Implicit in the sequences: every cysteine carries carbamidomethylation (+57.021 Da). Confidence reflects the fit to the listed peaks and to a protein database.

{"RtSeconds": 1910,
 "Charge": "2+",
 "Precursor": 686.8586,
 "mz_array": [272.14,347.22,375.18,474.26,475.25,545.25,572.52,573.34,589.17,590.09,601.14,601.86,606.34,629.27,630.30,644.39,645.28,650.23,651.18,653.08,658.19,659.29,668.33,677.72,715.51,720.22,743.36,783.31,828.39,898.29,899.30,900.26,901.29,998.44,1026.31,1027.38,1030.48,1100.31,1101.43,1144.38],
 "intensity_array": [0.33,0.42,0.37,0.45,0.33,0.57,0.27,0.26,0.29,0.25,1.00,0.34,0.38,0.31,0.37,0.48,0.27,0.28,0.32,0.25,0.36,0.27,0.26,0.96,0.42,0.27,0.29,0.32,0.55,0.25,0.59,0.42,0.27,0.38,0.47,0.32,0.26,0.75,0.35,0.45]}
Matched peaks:
y3: 375.18
y4: 474.26
y5 or b6: 545.25
y11(2+): 572.52
y6: 644.39
y6+i: 645.28
b7: 658.19
p-H2O(2+): 677.72
y7: 715.51
y8 or b9: 828.39
b10: 899.30
b10+i: 900.26
b11: 998.44
Call: AASGEELAVAVAER, probability 99%
PTMs: none
Calculated monoisotopic mass: 1371.6994 Da
Backbone bonds with an ion: 5 of 13
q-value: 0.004
From protein: Retinaldehyde-binding protein 1 (RLBP1, P12271)
Organism: Homo sapiens

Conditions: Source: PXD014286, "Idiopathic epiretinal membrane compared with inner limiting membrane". The specimen is from Homo sapiens. Sample conditions: material: epiretinal membrane; clinical group: idiopathic epiretinal membrane. The protease here was trypsin. Instrument used: Orbitrap Fusion. Fragmentation used: CID. Low-resolution MS/MS; allow 0.5 m/z on fragment masses.